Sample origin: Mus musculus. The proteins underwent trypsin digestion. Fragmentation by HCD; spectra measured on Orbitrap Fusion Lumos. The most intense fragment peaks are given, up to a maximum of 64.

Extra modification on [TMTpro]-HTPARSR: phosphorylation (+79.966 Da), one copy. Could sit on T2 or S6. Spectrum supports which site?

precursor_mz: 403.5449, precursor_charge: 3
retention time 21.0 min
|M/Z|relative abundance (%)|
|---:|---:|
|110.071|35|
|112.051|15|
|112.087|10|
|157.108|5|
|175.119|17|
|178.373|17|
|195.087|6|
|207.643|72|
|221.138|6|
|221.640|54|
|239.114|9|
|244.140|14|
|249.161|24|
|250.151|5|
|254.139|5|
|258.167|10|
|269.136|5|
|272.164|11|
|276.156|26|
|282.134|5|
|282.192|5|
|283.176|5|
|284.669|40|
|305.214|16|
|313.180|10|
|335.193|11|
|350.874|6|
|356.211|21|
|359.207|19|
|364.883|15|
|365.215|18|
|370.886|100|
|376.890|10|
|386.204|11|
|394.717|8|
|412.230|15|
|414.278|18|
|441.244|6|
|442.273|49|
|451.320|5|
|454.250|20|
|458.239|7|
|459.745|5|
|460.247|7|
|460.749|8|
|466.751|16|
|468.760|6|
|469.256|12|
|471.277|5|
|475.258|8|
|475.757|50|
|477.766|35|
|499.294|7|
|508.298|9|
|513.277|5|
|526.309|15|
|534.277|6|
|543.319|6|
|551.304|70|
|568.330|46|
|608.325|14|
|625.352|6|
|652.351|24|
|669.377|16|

Modification site S6, peptide [TMTpro]-HTPARS[Phospho]R. Supporting ion data: b2^2 at 272.164, b4^2 at 356.211 and b2 at 543.319. Fit: S6, not T2.

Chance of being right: 0.99
Fragment ions: 110.071 (H immonium); 112.087 (R-NH3 immonium); 157.108 (y1-H2O); 175.119 (y1); 221.640 (b1^2); 244.140 (y2-H3PO4); 272.164 (b2^2); 284.669 (y5-H3PO4^2); 305.214 (intact tag); 335.193 (y6-H3PO4^2); 356.211 (b4^2); 370.886 (precursor-H3PO4^3); 414.278 (a1); 442.273 (b1); 471.277 (y4-H3PO4); 543.319 (b2); 568.330 (y5-H3PO4); 669.377 (y6-H3PO4)